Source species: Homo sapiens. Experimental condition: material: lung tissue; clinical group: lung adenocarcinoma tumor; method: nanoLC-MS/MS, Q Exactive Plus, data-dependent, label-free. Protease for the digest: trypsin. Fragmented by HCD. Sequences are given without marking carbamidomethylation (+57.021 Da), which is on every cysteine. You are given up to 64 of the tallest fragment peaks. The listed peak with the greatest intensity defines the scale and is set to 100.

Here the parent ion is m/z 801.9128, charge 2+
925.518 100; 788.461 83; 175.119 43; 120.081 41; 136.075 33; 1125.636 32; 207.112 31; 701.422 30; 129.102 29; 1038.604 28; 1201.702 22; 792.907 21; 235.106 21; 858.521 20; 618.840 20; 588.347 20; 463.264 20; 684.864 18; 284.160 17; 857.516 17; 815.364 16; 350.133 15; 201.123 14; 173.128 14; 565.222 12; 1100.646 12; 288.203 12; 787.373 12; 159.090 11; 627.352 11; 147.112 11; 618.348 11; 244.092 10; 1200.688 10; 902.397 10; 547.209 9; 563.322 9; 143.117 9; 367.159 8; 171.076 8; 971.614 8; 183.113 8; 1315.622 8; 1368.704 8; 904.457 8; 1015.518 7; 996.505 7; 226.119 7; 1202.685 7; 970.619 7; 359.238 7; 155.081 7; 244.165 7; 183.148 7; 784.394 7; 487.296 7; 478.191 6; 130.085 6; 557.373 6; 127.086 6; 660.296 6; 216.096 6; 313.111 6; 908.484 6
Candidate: SFN[Deamidated]QSLHSLTQAIR - confident, 99%
Error: -3.2 ppm
Share of listed intensity explained: 70%
Precursor neutral mass: 1601.811 Da
Order taken from the database: S1-F2
Peak assignments: 175.12 y1, 288.20 y2, 359.24 y3, 487.30 y4, 588.35 y5, 701.42 y6, 788.46 y7, 925.52 y8, 463.26 y8++, 1038.60 y9, 1125.64 y10, 563.32 y10++, 627.35 y11++, 1368.70 y12, 684.86 y12++, 235.11 b2, 350.13 b3, 478.19 b4, 565.22 b5, 815.36 b7, 902.40 b8, 1315.62 b12, 908.48 y8-NH3, 618.35 y11-H2O++, 618.84 y11-NH3++, 547.21 b5-H2O, 660.30 b6-H2O, 207.11 a2, 787.37 a7, 792.91 precursor-H2O++, 173.13 int SL-CO, 183.11 int SL-H2O, 201.12 int SL, 216.10 int QS, 244.09 int N[Deamidated]Q, 120.08 Imm-F